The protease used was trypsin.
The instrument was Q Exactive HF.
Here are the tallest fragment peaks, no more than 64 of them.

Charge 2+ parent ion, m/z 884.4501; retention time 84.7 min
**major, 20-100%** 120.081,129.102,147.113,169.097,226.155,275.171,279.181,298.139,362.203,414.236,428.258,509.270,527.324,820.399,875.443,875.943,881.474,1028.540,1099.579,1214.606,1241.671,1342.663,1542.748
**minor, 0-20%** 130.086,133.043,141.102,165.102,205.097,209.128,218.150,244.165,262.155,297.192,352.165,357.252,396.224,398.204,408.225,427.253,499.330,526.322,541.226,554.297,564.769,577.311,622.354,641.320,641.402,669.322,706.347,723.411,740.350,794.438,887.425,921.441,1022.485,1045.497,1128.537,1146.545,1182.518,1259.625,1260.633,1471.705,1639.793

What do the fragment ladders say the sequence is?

In neutral form, the 2+ precursor at m/z 884.4501 has a mass of 1766.886 Da.

The y series is read from the C-terminus and starts from water plus a proton (19.018):
y1 147.113: +128.095 = K
y2 218.150: +71.037 = A
y3 275.171: +57.021 = G
y4 362.203: +87.032 = S
y5 509.270: +147.067 = F
y6 622.354: +113.084 = L/I
y8 794.438: +172.084 = possibly A + T
y9 881.474: +87.036 = S
y10 1028.540: +147.066 = F
y11 1099.579: +71.039 = A
y12 1214.606: +115.027 = D
y(n) 1342.663: +128.057 = possibly Q, or A + G
y(n) 1471.705: +129.042 = E
y(n) 1542.748: +71.043 = A
y(n) 1639.793: +97.045 = P
Last y -> MH+ (whole peptide): 128.10 = K

b ladder, starting at 1.007 for a proton, read from the N-terminus:
b2 226.155: +225.148 = possibly K + P
b3 297.192: +71.037 = A
b(n) 554.297: +257.105 = possibly A + W, or E + Q
b(n) 669.322: +115.025 = D
b(n) 740.350: +71.028 = A
b(n) 887.425: +147.075 = F
b(n) 1045.497: +158.072 = possibly A + S, or G + T
b(n) 1146.545: +101.048 = T
b(n) 1259.625: +113.080 = L/I

b 1045.497 plus y 794.438 differs from the neutral mass plus two protons by 71.03 = A

That gives KPAE[gap 128.057]DAFSATLFSGAK; these steps do not settle the rest. L = Leu or Ile.

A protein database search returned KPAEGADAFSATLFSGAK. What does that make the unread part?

128.057 = GA (calculated 128.059)
The whole peptide comes to 1766.884 Da, against 1766.886 measured.

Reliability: 0.99
Assigned peaks:
120.081  imm F
129.102  y1-H2O
362.203  y4
509.270  y5
875.943  p-NH3++
275.171  y3
147.113  y1
279.181  b3-H2O
881.474  y9
298.139  int(PAE)
226.155  b2
820.399  y17++
1342.663  y14
875.443  p-H2O++
1099.579  y11
1028.540  y10
1214.606  y12
169.097  int(PA)
1542.748  y16
669.322  b7
1471.705  y15
622.354  y6
1639.793  y17
218.150  y2
130.086  y1-NH3
141.102  int(PA-CO)
541.226  int(PAEGAD)
1146.545  b12
297.192  b3
887.425  b9
794.438  y8
1128.537  b12-H2O
1260.633  b13 isotope
408.225  b4-H2O
1259.625  b13
564.769  b12-H2O++
209.128  b2-NH3
554.297  b6
1045.497  b11
740.350  b8